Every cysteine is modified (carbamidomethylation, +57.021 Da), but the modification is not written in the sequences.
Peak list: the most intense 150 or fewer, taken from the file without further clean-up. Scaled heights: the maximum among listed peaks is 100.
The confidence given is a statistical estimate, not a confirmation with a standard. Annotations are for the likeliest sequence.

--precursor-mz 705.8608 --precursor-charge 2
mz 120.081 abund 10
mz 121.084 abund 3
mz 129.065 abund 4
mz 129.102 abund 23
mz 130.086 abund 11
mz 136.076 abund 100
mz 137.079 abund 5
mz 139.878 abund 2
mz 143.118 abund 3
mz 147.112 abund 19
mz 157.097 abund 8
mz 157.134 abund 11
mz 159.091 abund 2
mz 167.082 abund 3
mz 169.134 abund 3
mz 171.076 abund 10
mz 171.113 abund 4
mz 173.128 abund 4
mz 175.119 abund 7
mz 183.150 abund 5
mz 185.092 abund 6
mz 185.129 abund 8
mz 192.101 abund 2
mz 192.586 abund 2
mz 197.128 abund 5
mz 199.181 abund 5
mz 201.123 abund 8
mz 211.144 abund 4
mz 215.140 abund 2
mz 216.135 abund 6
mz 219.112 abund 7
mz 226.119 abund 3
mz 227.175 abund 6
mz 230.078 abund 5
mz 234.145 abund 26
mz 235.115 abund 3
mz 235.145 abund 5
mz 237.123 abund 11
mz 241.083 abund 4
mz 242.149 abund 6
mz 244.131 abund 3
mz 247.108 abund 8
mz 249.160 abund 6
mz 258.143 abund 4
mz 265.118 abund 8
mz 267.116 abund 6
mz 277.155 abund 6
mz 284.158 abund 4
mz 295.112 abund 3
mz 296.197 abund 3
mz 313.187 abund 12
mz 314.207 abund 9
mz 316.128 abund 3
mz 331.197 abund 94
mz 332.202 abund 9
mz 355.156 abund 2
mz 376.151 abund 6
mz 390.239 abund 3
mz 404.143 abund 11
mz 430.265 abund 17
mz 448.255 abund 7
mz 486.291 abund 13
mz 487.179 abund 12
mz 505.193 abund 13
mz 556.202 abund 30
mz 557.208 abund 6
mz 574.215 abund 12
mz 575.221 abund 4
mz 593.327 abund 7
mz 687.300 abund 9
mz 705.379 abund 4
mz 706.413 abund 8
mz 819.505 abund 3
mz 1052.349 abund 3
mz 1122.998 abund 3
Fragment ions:
y(1) +K: 147.11
y(2) +S: 234.15
y(3) +P: 331.20
y(4) +V: 430.27
y(5) +Y: 593.33
y(7) +LL: 819.51
b(2) +[Gln->pyro-Glu]-QE: 241.08
b(3) +Y: 404.14
b(4) +T: 505.19
y(1)-H2O: 129.10
y(1)-NH3: 130.09
y(2)-H2O: 216.14
y(3)-H2O: 313.19
b(4)-H2O: 487.18
b(5)-H2O: 574.22
b(6)-H2O: 687.30
a(3): 376.15
internal PS-CO: 157.10
internal PS-H2O: 167.08
internal VP-CO: 169.13
internal SL-CO: 173.13
internal PS: 185.09
internal VP: 197.13
internal LL-CO: 199.18
internal SL: 201.12
internal LL: 227.18
internal YT-CO: 237.12
internal YT-H2O: 247.11
internal LY-CO: 249.16
internal YT: 265.12
internal LY: 277.16
internal VPS: 284.16
internal SLL-H2O: 296.20
internal SLL: 314.21
internal LLY: 390.24
imm(Y): 136.08
imm(Y) iso1: 137.08
y(3) iso1: 332.20
b(5)-H2O iso1: 575.22
Candidate peptides:
  [Gln->pyro-Glu]-QEYTSLLYVPSK (99%)
PTMs: cyclisation to pyroglutamate on the N-terminus | Molecular formula: C66H99N13O21 | Theoretical neutral mass: 1409.7078 Da | Share of listed intensity explained: 71% | Cleavages seen: 9 of 11 | From protein: Chaperone protein HtpG (htpG, B4F1Q3) | Position in protein: 272-283 | Species: Proteus mirabilis

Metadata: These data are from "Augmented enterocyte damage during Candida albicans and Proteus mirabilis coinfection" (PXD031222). The study's record names Candida albicans and Proteus mirabilis HI4320. Experimental condition: strain: HI4320; medium: KBM cell culture medium; treatment: none (unconditioned medium); time: 5 h. enzyme=trypsin. MS instrument: Q Exactive HF.